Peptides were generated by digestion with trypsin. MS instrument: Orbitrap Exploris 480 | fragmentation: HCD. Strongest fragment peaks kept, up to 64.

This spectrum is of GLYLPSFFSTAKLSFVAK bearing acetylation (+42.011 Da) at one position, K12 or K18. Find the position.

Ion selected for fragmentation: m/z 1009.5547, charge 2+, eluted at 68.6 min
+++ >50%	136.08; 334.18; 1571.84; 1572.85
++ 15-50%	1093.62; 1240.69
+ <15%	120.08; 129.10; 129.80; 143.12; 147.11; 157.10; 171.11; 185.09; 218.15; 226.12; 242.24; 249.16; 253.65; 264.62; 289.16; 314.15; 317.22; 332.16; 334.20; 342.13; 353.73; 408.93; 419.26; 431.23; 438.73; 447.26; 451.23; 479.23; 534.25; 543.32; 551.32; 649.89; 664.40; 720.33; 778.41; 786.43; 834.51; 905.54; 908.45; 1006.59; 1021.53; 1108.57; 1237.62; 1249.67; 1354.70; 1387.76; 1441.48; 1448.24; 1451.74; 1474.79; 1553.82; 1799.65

The site of modification is K12; the peptide is GLYLPSFFSTAK[+42.0106]LSFVAK. Judged by y5 at 551.32, y6 at 664.40 and b12 at 1354.70, the fit is to K12 and not to K18.

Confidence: 90%
Annotation: imm. F at 120.08, y1-H2O at 129.10, imm. Y at 136.08, a2 at 143.12, y1 at 147.11, internal-PS-CO at 157.10, b2 at 171.11, internal-PS at 185.09, y2 at 218.15, internal-PSF-H2O at 314.15, y3 at 317.22, internal-PSF at 332.16, b3 at 334.18, a4 at 419.26, b4 at 447.26, internal-PSFF at 479.23, y5 at 551.32, y6 at 664.40, b7 at 778.41, y14^2+ at 786.43, y7 at 834.51, y8 at 905.54, y9 at 1006.59, y10 at 1093.62, y11 at 1240.69, b12 at 1354.70, y12 at 1387.76, y13 at 1474.79, y14-H2O at 1553.82, y14 at 1571.84, y14 isotope at 1572.85